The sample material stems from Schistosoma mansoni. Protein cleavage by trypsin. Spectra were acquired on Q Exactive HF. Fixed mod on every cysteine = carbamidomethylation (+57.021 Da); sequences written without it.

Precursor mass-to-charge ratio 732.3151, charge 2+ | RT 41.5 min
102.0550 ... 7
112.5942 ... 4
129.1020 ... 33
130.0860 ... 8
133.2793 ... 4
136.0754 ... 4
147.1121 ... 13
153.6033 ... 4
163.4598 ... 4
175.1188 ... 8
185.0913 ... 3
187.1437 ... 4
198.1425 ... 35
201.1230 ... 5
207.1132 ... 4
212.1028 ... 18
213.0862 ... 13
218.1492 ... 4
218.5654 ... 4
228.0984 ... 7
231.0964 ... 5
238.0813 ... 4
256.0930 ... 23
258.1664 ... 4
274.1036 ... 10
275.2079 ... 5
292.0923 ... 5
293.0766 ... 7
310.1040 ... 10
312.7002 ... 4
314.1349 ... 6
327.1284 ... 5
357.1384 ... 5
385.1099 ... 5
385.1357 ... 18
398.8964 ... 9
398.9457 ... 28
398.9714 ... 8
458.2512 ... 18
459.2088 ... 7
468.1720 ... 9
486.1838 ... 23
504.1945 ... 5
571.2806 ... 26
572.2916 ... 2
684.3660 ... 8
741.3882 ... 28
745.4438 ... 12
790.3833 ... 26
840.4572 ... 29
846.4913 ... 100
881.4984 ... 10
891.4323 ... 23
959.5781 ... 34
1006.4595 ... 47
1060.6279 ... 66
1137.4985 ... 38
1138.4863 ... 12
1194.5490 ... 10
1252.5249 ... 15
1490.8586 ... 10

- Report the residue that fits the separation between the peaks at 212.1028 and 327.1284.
  Peak-to-peak difference 115.0256; matches aspartate (D), residue mass 115.0269.

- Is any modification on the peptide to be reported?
  No reportable modification.

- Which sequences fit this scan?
  NPDMDTGSSTPWR
Conf.: near certain, 99%
Next best: nothing close

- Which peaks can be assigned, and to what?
  175.12 → y1
212.10 → b2
310.10 → b3-NH3
327.13 → b3
458.25 → y3
790.38 → y7
891.43 → y8
1006.46 → y9
1137.50 → y10
1252.52 → y11
Probably co-isolated: DGTETITVEELKK (2+, m/z 731.88): y1 147.11, b3 274.10, y2 275.21, b5 504.19, y6 745.44, y7 846.49, y8 959.58, y9 1060.63